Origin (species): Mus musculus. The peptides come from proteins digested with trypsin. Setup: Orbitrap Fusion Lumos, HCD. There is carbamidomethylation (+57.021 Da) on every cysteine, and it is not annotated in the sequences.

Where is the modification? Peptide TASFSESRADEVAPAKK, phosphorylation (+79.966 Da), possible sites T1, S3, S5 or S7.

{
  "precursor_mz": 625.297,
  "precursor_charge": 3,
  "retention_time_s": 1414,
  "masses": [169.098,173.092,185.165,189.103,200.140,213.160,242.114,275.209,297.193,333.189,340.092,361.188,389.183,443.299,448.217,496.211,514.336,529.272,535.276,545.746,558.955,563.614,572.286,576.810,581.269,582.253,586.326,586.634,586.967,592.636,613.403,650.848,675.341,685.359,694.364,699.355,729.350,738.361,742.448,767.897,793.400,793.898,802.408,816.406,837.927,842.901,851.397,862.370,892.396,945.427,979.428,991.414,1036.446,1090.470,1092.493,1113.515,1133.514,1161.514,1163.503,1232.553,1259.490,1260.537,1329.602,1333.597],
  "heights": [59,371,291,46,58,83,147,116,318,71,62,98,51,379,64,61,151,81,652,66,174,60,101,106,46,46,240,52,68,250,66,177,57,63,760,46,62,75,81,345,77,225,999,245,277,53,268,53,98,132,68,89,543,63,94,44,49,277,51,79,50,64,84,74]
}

The answer is S3, corresponding to TAS(+79.97)FSESRADEVAPAKK. Checked against b2 at 173.092 and y15++ at 851.397: S3 fits, no fit for T1. Evidence: b3 at 340.092, y13++ at 694.364 and y14++ at 767.897. Fits S3. Does not fit S5. Putting the modification on S3 matches y11++ at 586.326, y13++ at 694.364 and y14++ at 767.897; putting it on S7 does not.

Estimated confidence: 0.99
Fragment ions: 169.098 is AP internal, 173.092 is b2, 200.140 is AK internal, 242.114 is b3-H3PO4, 275.209 is y2, 297.193 is PAK internal, 340.092 is b3, 389.183 is b4-H3PO4, 443.299 is y4, 514.336 is y5, 582.253 is b11-H3PO4++, 586.326 is y11++, 592.636 is precursor-H3PO4+++, 613.403 is y6, 650.848 is y12++, 685.359 is y13-H2O++, 694.364 is y13++, 742.448 is y7, 767.897 is y14++, 802.408 is y15-H3PO4++, 837.927 is y16-H3PO4++, 851.397 is y15++, 1163.503 is b11-H3PO4, 1333.597 is b13-H3PO4
Likely also present: VIGSGCNLDSAR (2+), giving 213.160 is b2, 333.189 is y3, 448.217 is y4, 675.341 is y6, 892.396 is y8, 979.428 is y9, 1036.446 is y10